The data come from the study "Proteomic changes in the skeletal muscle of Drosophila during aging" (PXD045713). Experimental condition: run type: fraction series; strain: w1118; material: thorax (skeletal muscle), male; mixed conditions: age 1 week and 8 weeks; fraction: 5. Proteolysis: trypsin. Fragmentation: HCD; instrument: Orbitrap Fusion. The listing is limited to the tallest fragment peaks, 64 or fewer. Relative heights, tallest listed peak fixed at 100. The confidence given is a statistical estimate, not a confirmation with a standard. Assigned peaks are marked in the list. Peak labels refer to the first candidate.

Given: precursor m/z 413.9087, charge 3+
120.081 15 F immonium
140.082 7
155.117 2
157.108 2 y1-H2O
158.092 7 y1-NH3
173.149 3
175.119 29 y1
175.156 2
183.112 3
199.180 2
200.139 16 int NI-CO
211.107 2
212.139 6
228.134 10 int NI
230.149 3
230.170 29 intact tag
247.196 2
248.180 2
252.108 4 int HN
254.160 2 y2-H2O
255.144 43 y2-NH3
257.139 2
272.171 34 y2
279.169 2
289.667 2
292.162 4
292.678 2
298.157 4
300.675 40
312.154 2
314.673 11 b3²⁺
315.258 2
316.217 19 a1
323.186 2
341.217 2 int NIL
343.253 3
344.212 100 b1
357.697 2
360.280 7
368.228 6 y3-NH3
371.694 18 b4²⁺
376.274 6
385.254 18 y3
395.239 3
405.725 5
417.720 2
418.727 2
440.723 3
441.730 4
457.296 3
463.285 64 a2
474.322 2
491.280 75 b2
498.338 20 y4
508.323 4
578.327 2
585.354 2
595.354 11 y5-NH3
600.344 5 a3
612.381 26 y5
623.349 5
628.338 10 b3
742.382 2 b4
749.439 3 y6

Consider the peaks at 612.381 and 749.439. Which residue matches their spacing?
The match is histidine (H): gap 137.058, residue mass 137.059.

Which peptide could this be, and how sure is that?
(tmt)-NFHNILPR, probability 0.99

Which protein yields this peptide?
carboxylesterase (alpha-Est2, Q961N0), residues 369 to 376.

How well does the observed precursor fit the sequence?
The theoretical m/z is 413.9102, which gives an error of -3.6 ppm.

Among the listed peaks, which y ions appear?
y1, y2, y3, y4, y5 and y6.